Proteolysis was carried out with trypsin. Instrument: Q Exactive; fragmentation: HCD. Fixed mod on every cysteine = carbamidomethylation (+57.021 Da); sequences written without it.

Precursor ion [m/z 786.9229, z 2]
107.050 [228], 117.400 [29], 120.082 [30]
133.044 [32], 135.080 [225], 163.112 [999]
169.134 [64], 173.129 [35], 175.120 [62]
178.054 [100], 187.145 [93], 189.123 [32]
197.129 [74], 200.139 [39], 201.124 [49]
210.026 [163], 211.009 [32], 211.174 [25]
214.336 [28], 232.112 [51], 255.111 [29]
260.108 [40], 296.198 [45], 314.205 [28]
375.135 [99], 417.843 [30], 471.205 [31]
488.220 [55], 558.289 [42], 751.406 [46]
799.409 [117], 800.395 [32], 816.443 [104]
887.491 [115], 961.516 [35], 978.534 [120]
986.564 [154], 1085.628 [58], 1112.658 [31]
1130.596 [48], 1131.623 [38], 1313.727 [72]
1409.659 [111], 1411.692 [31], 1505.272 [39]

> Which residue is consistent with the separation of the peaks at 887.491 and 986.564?
Gap of 99.073 observed, consistent with residue mass 99.068 for valine (V).

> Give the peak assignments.
| m/z | ion |
|---|---|
| 175.120 | y1 |
| 816.443 | y7 |
| 887.491 | y8 |
| 986.564 | y9 |
| 1085.628 | y10 |
| 1313.727 | y12 |
| 260.108 | b2 |
| 375.135 | b3 |
| 488.220 | b4 |
| 133.044 | a1 |
| 232.112 | a2 |

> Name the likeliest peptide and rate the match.
CVDLVVAELSNVVR
Conf.: 0.99
Next best: none close